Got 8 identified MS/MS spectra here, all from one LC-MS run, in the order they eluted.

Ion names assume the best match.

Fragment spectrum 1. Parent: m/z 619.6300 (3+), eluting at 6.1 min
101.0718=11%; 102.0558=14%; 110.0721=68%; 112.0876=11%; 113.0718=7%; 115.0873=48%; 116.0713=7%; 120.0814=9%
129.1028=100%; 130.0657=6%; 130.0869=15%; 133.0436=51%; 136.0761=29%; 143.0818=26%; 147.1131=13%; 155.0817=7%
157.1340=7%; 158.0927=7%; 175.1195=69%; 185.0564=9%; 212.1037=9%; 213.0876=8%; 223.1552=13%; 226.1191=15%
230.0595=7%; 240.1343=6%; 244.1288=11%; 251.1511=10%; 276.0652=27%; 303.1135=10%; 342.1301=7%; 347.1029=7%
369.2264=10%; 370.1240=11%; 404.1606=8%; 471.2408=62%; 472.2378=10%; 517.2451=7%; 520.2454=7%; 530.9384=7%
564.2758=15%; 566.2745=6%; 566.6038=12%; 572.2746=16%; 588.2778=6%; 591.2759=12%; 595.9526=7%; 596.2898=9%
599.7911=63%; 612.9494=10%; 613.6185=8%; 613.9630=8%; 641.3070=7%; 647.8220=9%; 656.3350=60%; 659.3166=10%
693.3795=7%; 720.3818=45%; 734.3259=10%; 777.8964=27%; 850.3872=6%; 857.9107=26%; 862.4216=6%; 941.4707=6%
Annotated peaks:
ion	m/z
y1	175.1195
y7	941.4707
y7++	471.2408
y9++	564.2758
y10++	599.7911
y11++	656.3350
y12++	720.3818
y13++	777.8964
y14++	857.9107
y14+++	572.2746
y15+++	595.9526
b2	143.0818
b3	303.1135
b6	659.3166
y1-NH3	158.0927
y5-NH3	693.3795
y8-NH3++	520.2454
y10-NH3++	591.2759
y11-NH3++	647.8220
b6-H2O	641.3070
a2	115.0873
parent-NH3+++	613.9630
int DK	244.1288
int C(+57.02)D	276.0652
int AC(+57.02)D	347.1029
int C(+57.02)DK	404.1606
int C(+57.02)DKL	517.2451
immonium E	102.0558
immonium H	110.0721
immonium R-NH3	112.0876
immonium C(cam)	133.0436
y15+++ M+1	596.2898
Likeliest peptide: AAC(+57.02)DKLAADC(+57.02)AHELRR
Confidence in the match: 90%
Calculated monoisotopic mass: 1855.8781 Da
From protein: Dehydrogenase/reductase SDR family member 1 (DHRS1, Q96LJ7)

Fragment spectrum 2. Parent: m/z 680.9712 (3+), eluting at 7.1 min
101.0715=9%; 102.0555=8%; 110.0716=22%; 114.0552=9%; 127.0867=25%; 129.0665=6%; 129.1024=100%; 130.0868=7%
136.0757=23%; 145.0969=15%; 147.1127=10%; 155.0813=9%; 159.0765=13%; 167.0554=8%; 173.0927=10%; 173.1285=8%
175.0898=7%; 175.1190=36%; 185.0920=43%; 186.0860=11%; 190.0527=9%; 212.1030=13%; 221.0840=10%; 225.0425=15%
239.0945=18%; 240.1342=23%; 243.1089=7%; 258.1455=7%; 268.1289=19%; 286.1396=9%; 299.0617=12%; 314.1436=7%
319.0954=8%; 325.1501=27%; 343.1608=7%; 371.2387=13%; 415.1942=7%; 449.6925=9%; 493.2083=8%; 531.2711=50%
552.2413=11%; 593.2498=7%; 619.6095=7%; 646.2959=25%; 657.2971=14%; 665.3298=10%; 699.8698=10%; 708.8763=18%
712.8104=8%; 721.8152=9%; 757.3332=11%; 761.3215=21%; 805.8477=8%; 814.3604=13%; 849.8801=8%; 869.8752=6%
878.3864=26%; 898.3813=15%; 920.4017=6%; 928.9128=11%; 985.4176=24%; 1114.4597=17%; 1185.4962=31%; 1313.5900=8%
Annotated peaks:
ion	m/z
y1	175.1190
y3	371.2387
y4	531.2711
y5	646.2959
b2	186.0860
b5	415.1942
y12-NH3++	712.8104
immonium E	102.0555
immonium H	110.0716
Likeliest peptide: (+43.01)-AATGANAEKAESHNDC(+57.02)PVR
Confidence in the match: 90%
Calculated monoisotopic mass: 2039.9079 Da
From protein: Uridine phosphorylase 1 (UPP1, Q16831)

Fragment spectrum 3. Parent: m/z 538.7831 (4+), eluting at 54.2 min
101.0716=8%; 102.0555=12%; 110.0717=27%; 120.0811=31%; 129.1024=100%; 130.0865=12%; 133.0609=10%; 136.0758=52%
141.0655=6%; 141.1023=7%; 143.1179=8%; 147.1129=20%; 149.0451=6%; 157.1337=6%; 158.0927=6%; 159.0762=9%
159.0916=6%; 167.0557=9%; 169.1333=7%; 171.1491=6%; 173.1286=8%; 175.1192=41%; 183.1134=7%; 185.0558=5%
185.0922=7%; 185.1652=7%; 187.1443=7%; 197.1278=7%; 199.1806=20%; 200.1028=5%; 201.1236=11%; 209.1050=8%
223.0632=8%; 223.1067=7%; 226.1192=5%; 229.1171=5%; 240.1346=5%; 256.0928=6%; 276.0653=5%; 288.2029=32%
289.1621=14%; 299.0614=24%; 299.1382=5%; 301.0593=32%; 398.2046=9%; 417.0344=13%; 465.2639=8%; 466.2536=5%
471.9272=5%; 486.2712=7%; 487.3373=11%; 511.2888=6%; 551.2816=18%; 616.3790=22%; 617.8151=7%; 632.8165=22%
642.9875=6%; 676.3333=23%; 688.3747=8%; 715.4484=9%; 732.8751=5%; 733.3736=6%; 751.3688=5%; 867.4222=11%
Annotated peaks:
ion	m/z
y1	175.1192
y2	288.2029
y7++	465.2639
y9++	551.2816
y10++	632.8165
y11++	676.3333
y12++	732.8751
b6	688.3747
y1-NH3	158.0927
b3-H2O++	169.1333
a2	199.1806
immonium Q	101.0716
immonium E	102.0555
immonium Y	136.0758
y12++ M+1	733.3736
Likeliest peptide: LLKGEM(+15.99)LSYGDRQEVEIR
Confidence in the match: 90%
Calculated monoisotopic mass: 2151.0994 Da
From protein: Queuosine 5'-phosphate N-glycosylase/hydrolase (QNG1, Q5T6V5)

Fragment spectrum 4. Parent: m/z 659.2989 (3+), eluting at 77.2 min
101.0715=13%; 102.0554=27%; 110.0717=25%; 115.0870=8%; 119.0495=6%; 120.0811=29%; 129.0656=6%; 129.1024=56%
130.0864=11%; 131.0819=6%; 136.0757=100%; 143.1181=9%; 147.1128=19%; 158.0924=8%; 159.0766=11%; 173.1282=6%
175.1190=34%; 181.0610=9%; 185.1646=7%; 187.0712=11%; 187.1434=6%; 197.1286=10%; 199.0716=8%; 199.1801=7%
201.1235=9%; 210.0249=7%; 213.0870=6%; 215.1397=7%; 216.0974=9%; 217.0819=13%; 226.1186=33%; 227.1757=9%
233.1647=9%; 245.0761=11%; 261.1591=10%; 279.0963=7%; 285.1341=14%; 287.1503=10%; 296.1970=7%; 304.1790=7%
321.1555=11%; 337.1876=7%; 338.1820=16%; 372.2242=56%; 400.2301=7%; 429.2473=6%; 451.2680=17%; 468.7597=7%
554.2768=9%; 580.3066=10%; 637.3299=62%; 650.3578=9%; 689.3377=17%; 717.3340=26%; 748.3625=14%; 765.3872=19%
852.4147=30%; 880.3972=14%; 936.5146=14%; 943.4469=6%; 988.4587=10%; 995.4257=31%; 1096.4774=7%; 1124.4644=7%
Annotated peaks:
ion	m/z
y1	175.1190
y2	338.1820
y3	451.2680
y4	580.3066
y5	637.3299
y6	765.3872
y7	852.4147
y9	1096.4774
b2	304.1790
b4	554.2768
b5	717.3340
b6	880.3972
b7	995.4257
b8	1124.4644
y1-NH3	158.0924
y2-NH3	321.1555
y6-NH3	748.3625
b2-NH3	287.1503
a5	689.3377
int GE-CO	159.0766
int GE	187.0712
int ES-H2O	199.0716
int SQ	216.0974
int ES	217.0819
int DE	245.0761
int YD	279.0963
immonium Q	101.0715
immonium E	102.0554
immonium F	120.0811
immonium Y	136.0757
Likeliest peptide: FRYSYYDESQGEIYR
Confidence in the match: 99%
Calculated monoisotopic mass: 1974.8748 Da
From protein: Protein MEMO1 (MEMO1, Q9Y316)

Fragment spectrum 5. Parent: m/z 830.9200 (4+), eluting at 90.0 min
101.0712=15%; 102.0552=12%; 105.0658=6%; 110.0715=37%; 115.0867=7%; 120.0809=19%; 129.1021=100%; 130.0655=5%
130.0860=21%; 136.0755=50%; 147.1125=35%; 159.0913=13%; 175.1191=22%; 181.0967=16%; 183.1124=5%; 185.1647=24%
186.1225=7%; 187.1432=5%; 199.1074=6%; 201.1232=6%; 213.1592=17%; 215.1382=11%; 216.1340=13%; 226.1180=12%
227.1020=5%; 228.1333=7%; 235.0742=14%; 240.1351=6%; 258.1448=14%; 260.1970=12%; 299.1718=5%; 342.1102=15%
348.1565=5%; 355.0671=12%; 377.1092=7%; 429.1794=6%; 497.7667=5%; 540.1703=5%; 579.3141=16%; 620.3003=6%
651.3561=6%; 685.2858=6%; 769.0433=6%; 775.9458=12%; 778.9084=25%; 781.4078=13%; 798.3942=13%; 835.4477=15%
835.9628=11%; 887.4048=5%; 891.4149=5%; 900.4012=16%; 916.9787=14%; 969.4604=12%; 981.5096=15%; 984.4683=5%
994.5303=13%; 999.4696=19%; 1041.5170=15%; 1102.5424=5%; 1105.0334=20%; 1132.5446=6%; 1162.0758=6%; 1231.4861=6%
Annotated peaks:
ion	m/z
y1	147.1125
y2	260.1970
y13++	778.9084
y14++	835.4477
y15++	916.9787
y16++	981.5096
y18++	1105.0334
b2	216.1340
b8	900.4012
b9	999.4696
y1-H2O	129.1021
y1-NH3	130.0860
b2-NH3	199.1074
int SC(+57.02)E	377.1092
int SC(+57.02)EY	540.1703
immonium Q	101.0712
immonium E	102.0552
immonium Y	136.0755
Likeliest peptide: SKPESNEQVLSC(+57.02)EYITLNEPKREDDVIK
Confidence in the match: 90%
Calculated monoisotopic mass: 3319.6242 Da
From protein: Pseudouridylate synthase TRUB1 (TRUB1, Q8WWH5)

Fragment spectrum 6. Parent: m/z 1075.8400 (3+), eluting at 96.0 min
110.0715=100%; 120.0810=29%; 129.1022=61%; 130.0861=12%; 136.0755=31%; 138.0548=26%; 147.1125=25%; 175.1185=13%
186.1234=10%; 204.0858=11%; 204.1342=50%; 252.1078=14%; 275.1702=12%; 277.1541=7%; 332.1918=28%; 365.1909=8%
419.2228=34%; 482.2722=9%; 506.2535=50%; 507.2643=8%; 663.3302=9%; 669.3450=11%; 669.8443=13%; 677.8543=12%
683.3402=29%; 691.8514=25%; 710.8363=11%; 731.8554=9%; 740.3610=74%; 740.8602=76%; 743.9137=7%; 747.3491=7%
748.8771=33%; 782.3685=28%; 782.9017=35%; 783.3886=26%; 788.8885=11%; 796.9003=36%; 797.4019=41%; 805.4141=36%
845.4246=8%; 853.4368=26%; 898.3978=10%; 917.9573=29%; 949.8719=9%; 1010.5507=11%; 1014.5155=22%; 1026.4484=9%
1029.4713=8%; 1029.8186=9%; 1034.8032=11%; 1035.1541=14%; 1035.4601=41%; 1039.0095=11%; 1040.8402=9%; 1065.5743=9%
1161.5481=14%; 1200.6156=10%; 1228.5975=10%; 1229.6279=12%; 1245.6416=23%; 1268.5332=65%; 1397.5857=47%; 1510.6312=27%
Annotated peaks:
ion	m/z
y1	147.1125
y2	204.1342
y3	275.1702
y4	332.1918
y5	419.2228
y6	506.2535
y8	782.3685
y10	1026.4484
y13	1268.5332
y14	1397.5857
b6	845.4246
y1-H2O	129.1022
y1-NH3	130.0861
y2-H2O	186.1234
int HNL	365.1909
immonium H	110.0715
immonium F	120.0810
immonium Y	136.0755
Likeliest peptide: (+42.01)-M(+15.99)RLEKEIETYHNLLEGGQEDFESSGAGK
Confidence in the match: 90%
Calculated monoisotopic mass: 3224.4932 Da
From protein: Keratin, type I cytoskeletal 9 (KRT9, P35527)

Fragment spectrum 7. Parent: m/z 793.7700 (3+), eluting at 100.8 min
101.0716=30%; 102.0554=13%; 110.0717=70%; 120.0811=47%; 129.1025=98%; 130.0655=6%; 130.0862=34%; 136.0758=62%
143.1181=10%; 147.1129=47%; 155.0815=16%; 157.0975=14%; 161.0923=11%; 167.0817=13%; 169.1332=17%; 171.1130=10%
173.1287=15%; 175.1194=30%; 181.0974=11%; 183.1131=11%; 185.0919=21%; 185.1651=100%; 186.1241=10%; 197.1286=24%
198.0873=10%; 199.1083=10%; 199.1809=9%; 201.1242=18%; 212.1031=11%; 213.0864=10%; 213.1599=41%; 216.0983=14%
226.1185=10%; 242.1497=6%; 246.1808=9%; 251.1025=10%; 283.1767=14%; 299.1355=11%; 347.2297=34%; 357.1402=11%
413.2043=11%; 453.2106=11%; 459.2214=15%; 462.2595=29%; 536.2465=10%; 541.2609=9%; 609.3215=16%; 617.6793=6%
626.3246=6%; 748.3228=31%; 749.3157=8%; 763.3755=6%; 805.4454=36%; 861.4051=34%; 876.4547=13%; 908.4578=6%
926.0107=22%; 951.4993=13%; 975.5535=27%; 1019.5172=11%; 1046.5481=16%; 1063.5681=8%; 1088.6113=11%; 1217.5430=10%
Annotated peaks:
ion	m/z
y1	147.1129
y2	246.1808
y3	347.2297
y4	462.2595
y5	609.3215
y7	805.4454
y9	975.5535
y18++	926.0107
b2	213.1599
y1-H2O	129.1025
y1-NH3	130.0862
a2	185.1651
int LG-CO	143.1181
int PG	155.0815
int VG	157.0975
int PV-CO	169.1332
int LG	171.1130
int TV-CO	173.1287
int TP-H2O	181.0974
int TV-H2O	183.1131
int GK	186.1241
int PV	197.1286
int GGT-H2O	198.0873
int TP	199.1083
int TV	201.1242
int GGT	216.0983
int PGK	283.1767
int PVFN(+0.98)	459.2214
immonium Q	101.0716
immonium H	110.0717
immonium F	120.0811
Likeliest peptide: LVGGTTPGKGGQTHLGLPVFN(+0.98)TVK
Confidence in the match: 90%
Calculated monoisotopic mass: 2378.2958 Da
From protein: Succinate--CoA ligase [ADP/GDP-forming] subunit alpha, mitochondrial (SUCLG1, P53597)

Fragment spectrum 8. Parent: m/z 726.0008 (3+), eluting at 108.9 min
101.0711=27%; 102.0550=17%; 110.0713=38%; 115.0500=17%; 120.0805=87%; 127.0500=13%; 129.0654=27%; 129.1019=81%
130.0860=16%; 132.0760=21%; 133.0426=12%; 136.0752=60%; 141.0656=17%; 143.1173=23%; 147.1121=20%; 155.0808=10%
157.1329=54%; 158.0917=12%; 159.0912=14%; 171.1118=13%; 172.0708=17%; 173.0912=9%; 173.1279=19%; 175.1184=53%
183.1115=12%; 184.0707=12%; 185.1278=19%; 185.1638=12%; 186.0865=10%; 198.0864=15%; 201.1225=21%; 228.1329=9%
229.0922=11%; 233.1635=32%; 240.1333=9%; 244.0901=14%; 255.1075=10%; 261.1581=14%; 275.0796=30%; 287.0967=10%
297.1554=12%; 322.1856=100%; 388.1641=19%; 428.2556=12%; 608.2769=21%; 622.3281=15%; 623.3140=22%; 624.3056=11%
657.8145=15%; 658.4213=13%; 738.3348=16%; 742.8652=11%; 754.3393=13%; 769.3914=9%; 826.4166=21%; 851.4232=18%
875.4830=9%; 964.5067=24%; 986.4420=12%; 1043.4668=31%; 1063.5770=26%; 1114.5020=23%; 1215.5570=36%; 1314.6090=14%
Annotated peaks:
ion	m/z
y1	175.1184
y2	322.1856
y5	622.3281
y6	769.3914
y7	826.4166
y8	986.4420
y9	1043.4668
y10	1114.5020
y11	1215.5570
y11++	608.2769
y12	1314.6090
y12++	657.8145
y14++	742.8652
b2	129.0654
b3	186.0865
a2	101.0711
a3	158.0917
int GG	115.0500
int GL-CO	143.1173
int TA-H2O	155.0808
int GL	171.1118
int GGG	172.0708
int TA	173.0912
int VT-CO	173.1279
int VT-H2O	183.1115
int VT	201.1225
int GGGG	229.0922
int GC(+57.02)G	275.0796
int GGGD	287.0967
immonium F	120.0805
immonium C(cam)	133.0426
immonium Y	136.0752
Likeliest peptide: AGGGGGGDYGLVTAGC(+57.02)GFGKDFR
Confidence in the match: 99%
Calculated monoisotopic mass: 2174.9804 Da
From protein: Protein phosphatase PTC7 homolog (PPTC7, Q8NI37)

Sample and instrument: Sample from Homo sapiens. The sample: material: peripheral blood mononuclear cells; treatment: inflammatory stimulation plus dexamethasone; extract: cytoplasmic proteins. The enzyme used for digestion was trypsin. Dissociation method: HCD.